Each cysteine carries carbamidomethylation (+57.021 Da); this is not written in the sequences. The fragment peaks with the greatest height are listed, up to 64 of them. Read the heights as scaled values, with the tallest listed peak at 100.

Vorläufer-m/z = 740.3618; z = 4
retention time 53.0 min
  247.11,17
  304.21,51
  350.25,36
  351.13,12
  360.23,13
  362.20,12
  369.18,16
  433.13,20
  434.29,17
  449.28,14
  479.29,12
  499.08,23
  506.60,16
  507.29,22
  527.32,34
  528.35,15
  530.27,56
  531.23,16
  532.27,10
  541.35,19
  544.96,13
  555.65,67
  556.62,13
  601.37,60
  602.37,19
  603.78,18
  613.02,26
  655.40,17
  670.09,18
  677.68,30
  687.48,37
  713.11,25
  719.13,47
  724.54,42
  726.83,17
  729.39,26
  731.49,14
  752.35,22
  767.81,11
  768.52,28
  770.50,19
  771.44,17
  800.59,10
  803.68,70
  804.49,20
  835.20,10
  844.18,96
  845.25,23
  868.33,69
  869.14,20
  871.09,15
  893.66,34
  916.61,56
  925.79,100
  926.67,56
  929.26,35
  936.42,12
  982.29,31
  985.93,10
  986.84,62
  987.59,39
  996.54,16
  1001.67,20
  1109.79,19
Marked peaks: 304.21 y2 +ER; 433.13 y3 +E; 530.27 y4 +P; 601.37 y5 +A; 729.39 y6 +K; 544.96 y9^2 +MID; 724.54 y12^2 +PFD; 767.81 y13^2 +S; 803.68 y14^2 +A; 868.33 y15^2 +E; 925.79 y16^2 +N[Deamidated]; 982.29 y17^2 +L; 350.25 b3 +VLH; 479.29 b4 +E; 770.50 b6 +KY; 996.54 b8 +PE; 555.65 b9^2 +L; 613.02 b10^2 +N[Deamidated]; 677.68 b11^2 +E; 713.11 b12^2 +A; 936.42 b16^2; 1001.67 b17^2 +M; 752.35 b6-H2O; 351.13 b3 M+1; 531.23 y4 M+1; 602.37 y5 M+1
Leading candidate: VLHEKYPELN[Deamidated]EASPFDMIDKAPEER
Certainty: strong, 90%
Modifications: deamidation on N10 | Share of listed intensity explained: 48% | Backbone bonds with an ion: 16 of 24 | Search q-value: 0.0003 | Organism: Cutibacterium granulosum | Measured neutral mass: 2957.418 Da | Residues whose order the peaks leave open: V1-H3, K5-Y6, P7-E8, P14-D16, I18-D19, E24-R25

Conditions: Derived from Cutibacterium granulosum DSM 20700. Cleaved with trypsin. The instrument was Orbitrap Fusion Lumos, and the fragmentation method was CID. Expect fragment mass errors of up to 0.5 m/z.